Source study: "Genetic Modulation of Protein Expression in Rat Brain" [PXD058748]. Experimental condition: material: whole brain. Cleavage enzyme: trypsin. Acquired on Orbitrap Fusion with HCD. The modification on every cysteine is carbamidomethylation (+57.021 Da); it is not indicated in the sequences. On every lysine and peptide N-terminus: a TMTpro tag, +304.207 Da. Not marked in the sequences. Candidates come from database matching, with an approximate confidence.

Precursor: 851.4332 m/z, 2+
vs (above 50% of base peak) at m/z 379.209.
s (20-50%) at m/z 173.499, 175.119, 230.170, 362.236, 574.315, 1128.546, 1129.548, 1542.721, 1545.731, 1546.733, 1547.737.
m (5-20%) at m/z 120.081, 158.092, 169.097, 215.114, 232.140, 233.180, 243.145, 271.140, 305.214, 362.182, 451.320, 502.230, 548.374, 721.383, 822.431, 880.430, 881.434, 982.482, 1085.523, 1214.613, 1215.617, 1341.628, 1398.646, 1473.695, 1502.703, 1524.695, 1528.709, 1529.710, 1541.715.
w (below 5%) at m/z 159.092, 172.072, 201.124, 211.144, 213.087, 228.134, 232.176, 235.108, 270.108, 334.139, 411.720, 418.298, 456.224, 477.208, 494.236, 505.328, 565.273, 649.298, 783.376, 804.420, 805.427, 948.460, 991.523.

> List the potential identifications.
GPDFTPAFADFGR [0.99]

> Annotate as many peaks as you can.
m/z 120.081: immonium F
m/z 158.092: y(1)-NH3
m/z 175.119: y(1)
m/z 215.114: y(2)-NH3
m/z 232.140: y(2)
m/z 305.214: intact tag
m/z 334.139: int(FAD)
m/z 362.182: y(3)-NH3
m/z 362.236: b(1)
m/z 379.209: y(3)
m/z 477.208: y(4)-NH3
m/z 494.236: y(4)
m/z 502.230: int(PAFAD)
m/z 565.273: y(5)
m/z 574.315: b(3)
m/z 649.298: int(PAFADF)
m/z 721.383: b(4)
m/z 783.376: y(7)
m/z 804.420: b(5)-H2O
m/z 822.431: b(5)
m/z 880.430: y(8)
m/z 1128.546: y(10)

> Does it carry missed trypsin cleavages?
No.